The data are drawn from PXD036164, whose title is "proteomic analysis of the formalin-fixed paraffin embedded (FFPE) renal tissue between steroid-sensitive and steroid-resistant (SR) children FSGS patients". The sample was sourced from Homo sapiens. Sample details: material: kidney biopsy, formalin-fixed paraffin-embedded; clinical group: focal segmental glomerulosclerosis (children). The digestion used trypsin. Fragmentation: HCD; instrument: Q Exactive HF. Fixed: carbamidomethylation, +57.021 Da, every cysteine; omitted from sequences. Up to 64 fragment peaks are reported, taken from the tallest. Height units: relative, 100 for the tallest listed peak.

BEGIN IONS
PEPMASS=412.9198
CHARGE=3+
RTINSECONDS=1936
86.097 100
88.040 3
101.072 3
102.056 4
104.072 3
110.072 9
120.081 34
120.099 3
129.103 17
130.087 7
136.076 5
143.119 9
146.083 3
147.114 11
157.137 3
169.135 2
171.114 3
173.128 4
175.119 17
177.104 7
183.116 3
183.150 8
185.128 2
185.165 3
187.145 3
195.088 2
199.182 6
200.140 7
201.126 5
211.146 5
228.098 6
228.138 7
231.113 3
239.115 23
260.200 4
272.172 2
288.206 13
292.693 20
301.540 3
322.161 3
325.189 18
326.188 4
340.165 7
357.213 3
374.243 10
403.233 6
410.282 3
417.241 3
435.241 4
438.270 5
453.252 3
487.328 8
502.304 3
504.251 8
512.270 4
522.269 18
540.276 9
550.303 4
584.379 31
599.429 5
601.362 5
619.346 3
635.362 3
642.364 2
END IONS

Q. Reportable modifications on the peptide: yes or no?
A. No, none to report.

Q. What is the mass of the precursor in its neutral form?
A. Using (m/z − 1.00728) × 3, the mass is 1235.738 Da.

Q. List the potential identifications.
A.
1. THTISLPINLK, probability 99%

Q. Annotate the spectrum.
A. imm L/I (86.097); imm H (110.072); y1-H2O (129.103); y1-NH3 (130.087); y1 (147.114); internal IS-CO (173.128); internal IS-H2O (183.116); internal LP-CO (183.150); internal IN-CO (200.140); internal IS (201.126); internal LP (211.146); internal IN (228.138); b2 (239.115); y2 (260.200); y5²⁺ (292.693); internal PIN (325.189); b3 (340.165); y3-NH3 (357.213); y3 (374.243); b4-H2O (435.241); b4 (453.252); y4 (487.328); b5-H2O (522.269); b5 (540.276); y5 (584.379); b6-H2O (635.362)

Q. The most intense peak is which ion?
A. The peak at m/z 86.097 belongs to imm L/I, i.e. the immonium ion of leucine or isoleucine.

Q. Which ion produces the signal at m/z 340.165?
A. The signal at m/z 340.165 is annotated b3: the first 3 residues (THT), charge 1+.

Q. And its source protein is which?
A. von Willebrand factor A domain-containing protein 8 (VWA8, A3KMH1), residues 1260 to 1270.